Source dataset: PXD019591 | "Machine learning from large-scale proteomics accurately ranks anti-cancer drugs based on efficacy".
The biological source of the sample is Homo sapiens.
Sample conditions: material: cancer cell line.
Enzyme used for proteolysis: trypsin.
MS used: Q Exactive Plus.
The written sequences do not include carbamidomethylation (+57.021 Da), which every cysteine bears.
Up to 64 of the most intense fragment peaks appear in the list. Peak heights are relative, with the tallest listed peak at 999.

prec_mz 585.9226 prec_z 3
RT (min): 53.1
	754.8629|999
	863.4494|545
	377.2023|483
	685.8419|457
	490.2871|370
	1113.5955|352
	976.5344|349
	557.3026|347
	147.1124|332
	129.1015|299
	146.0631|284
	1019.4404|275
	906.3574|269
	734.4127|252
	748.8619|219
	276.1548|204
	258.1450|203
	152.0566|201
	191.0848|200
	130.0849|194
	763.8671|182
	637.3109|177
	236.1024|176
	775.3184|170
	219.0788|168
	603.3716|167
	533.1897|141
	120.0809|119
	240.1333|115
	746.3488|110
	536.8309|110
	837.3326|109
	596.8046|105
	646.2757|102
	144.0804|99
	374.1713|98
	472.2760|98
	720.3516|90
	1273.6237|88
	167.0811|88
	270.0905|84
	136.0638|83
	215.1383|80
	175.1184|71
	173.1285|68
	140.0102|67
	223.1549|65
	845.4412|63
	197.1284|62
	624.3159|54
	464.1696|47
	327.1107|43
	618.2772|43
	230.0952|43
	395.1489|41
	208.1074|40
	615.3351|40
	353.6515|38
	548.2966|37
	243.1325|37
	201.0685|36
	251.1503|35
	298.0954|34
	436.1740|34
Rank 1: MSS[Phospho]PCHIEMILTEK, 98%
Molecular formula: C70H119N18O26PS3
Precursor error: +1.0 ppm
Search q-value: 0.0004
Source protein: Large ribosomal subunit protein uL22 (RPL17, P18621)
Protein positions: 140-153
Species: Homo sapiens
Precursor neutral mass: 1754.746 Da
Peptide ends: one end was not made by the enzyme
Order taken from the database: M1-S2
Peak labels: y(1) (147.1124), y(2) (276.1548), y(3) (377.2023), y(4) (490.2871), y(5) (603.3716), y(6) (734.4127), y(7) (863.4494), y(8) (976.5344), y(9) (1113.5955), y(9)^2 (557.3026), y(10) (1273.6237), y(10)^2 (637.3109), y(11)^2 (685.8419), b(2) (219.0788), y(1)-H2O (129.1015), y(1)-NH3 (130.0849), y(2)-H2O (258.1450), y(4)-H2O (472.2760), y(7)-H2O (845.4412), y(9)-H2O^2 (548.2966), y(12)-H3PO4^2 (720.3516), y(13)-H3PO4^2 (763.8671), b(2)-H2O (201.0685), a(2) (191.0848), int(LT-H2O) (197.1284), int(LT) (215.1383), int(HI-CO) (223.1549), int(IE) (243.1325), int(HI) (251.1503), int(CH) (298.0954), int(IEM) (374.1713), int(PCH) (395.1489)